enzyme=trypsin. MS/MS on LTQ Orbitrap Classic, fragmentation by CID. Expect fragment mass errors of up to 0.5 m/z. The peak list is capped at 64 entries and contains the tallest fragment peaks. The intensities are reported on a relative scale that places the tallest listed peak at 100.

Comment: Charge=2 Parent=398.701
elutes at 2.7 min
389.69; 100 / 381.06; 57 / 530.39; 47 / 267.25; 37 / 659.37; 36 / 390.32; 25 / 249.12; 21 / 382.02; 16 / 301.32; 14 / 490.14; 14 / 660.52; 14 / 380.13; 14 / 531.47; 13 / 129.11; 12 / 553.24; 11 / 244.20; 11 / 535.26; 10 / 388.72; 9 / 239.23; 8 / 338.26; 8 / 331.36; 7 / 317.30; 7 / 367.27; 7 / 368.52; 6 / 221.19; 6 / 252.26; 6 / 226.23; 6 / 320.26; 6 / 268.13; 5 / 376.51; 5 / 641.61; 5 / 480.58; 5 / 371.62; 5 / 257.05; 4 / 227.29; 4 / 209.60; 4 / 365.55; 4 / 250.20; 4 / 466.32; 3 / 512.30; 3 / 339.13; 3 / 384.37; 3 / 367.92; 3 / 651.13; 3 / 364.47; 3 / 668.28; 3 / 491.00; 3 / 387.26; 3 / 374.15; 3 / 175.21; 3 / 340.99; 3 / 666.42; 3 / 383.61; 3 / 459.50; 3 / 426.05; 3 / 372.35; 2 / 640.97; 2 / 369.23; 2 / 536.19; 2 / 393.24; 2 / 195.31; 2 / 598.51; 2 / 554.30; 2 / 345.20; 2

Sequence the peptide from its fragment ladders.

Charge 2+ and m/z 398.701 put the neutral mass of the precursor at 795.387 Da.

The y ladder begins at 19.018 (water plus a proton) and is read from the C-terminus:
y2 244.20: +225.18 = possibly K/Q + P
y3 331.36: +87.16 = S
y5 530.39: +199.03 = possibly A + K/Q
y6 659.37: +128.98 = E
What remains between the final y ion and the whole peptide (MH+)? 137.02 = H

Reading from the N-terminal end, the b series starts at a proton (1.007):
b2 267.25: +266.24 = possibly C + Y, or E + H
b3 338.26: +71.01 = A
b4 466.32: +128.06 = K/Q
b5 553.24: +86.92 = S
From the final b ion to the whole peptide (MH+ minus water): 225.14 = possibly K/Q + P

So far the sequence reads HEA(K/Q)S[gap 225.18], with masses in place of the unread parts.

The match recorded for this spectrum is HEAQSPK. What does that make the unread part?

- PK: calculated 225.148, observed 225.18
Calculated mass 795.388 Da; observed 795.387 Da.

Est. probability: 99%
Matched peaks: {"244.20": "y2", "331.36": "y3", "530.39": "y5", "659.37": "y6", "267.25": "b2", "338.26": "b3", "466.32": "b4", "553.24": "b5", "129.11": "y1-H2O", "226.23": "y2-H2O", "249.12": "b2-H2O", "320.26": "b3-H2O", "535.26": "b5-H2O", "239.23": "a2", "389.69": "prec-H2O++", "531.47": "y5 M+1", "554.30": "b5 M+1", "660.52": "y6 M+1"}